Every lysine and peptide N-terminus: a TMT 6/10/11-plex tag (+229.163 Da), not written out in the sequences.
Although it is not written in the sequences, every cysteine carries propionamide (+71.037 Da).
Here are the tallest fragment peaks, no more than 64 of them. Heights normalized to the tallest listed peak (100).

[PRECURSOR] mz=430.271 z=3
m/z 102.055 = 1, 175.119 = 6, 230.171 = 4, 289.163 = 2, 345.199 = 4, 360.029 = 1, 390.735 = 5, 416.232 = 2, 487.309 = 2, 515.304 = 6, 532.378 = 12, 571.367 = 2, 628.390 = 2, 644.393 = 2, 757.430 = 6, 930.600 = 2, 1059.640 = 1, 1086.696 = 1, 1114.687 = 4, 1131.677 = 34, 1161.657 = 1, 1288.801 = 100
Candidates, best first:
1. EGVLEKR | 0.99
Elemental formula: C51[13C]8H103N13[15N]2O16; Monoisotopic mass: 1287.7916 Da; Neutral mass: 1287.791 Da
Fragment ions: 102.055 -> immonium E; 175.119 -> y1; 230.171 -> tag ion; 416.232 -> b2; 487.309 -> a3; 515.304 -> b3; 532.378 -> y2; 628.390 -> b4; 644.393 -> y3-NH3; 757.430 -> b5; 930.600 -> y6; 1086.696 -> a6; 1114.687 -> b6; 1288.801 -> parent

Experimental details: Sample organism: Mus musculus. Sample conditions: material: brain myelin; mixed conditions: wild type and FA2H knockout at 6, 13 and 17 months. The enzyme used for digestion was trypsin. The mass spectrometer used for acquisition was LTQ Orbitrap Velos. These are deconvoluted peaks, so an ion of higher charge, the precursor included, can appear at its 1+ m/z.